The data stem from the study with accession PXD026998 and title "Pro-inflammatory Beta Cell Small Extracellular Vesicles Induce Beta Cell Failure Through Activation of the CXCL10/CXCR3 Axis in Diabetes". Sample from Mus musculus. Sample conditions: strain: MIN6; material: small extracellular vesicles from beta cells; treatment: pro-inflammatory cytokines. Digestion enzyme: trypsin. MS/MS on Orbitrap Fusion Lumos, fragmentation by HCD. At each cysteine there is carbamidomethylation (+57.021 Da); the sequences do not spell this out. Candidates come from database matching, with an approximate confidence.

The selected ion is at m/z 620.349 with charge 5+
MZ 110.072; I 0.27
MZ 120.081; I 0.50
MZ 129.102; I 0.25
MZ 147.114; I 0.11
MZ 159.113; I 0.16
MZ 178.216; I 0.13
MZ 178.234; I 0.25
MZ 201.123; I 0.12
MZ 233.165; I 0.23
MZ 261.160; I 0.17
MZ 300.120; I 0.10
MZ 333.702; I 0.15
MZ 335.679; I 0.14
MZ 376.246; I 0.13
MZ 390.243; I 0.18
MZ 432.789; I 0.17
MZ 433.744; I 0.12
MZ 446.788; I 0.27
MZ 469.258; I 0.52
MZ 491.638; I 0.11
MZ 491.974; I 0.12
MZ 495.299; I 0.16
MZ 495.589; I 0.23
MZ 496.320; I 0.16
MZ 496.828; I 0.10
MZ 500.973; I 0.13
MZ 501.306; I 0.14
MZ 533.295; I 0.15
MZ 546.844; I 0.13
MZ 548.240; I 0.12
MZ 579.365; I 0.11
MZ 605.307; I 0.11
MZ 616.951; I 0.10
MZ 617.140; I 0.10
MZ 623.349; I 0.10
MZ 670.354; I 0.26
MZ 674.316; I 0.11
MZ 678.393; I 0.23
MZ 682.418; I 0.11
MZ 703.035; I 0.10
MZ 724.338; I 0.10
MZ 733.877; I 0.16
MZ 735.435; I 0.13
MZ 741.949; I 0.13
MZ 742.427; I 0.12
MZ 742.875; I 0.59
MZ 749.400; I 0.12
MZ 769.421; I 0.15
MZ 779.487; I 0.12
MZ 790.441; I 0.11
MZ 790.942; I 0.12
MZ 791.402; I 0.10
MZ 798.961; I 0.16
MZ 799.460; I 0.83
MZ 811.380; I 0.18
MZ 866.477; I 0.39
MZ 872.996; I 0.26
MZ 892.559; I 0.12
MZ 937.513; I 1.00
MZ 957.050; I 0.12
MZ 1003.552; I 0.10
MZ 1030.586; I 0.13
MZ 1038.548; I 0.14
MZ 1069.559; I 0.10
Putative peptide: KLLSHSLLVTLASHLPSDFTPAVHASLDK
Posterior probability: 0.99
Molecular formula: C141H229N37O41 | Theoretical neutral mass: 3096.6972 Da | Matched intensity: 58% | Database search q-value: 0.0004 | Protein match: Hemoglobin subunit alpha (HBA, P01966) | Location: 100-128 | Specificity: one end was not made by the enzyme
Peak annotations: imm(H) = 110.072 | imm(F) = 120.081 | y1-H2O = 129.102 | y1 = 147.114 | internal LS = 201.123 | internal PSD = 300.120 | b6++ = 333.702 | y6++ = 335.679 | b7++ = 390.243 | b8++ = 446.788 | y9++ = 469.258 | y14+++ = 495.589 | b9++ = 496.320 | b14+++ = 500.973 | b14+++ M+1 = 501.306 | y5 = 533.295 | b10++ = 546.844 | internal PSDFT = 548.240 | b5 = 579.365 | prec-NH3^5 = 616.951 | y6 = 670.354 | b13++ = 682.418 | y20+++ = 703.035 | y14-H2O++ = 733.877 | b14-H2O++ = 741.949 | b14-NH3++ = 742.427 | y14++ = 742.875 | y7 = 769.421 | b7 = 779.487 | b8 = 892.559 | y9 = 937.513 | b18++ = 957.050 | b19++ = 1030.586 | y10 = 1038.548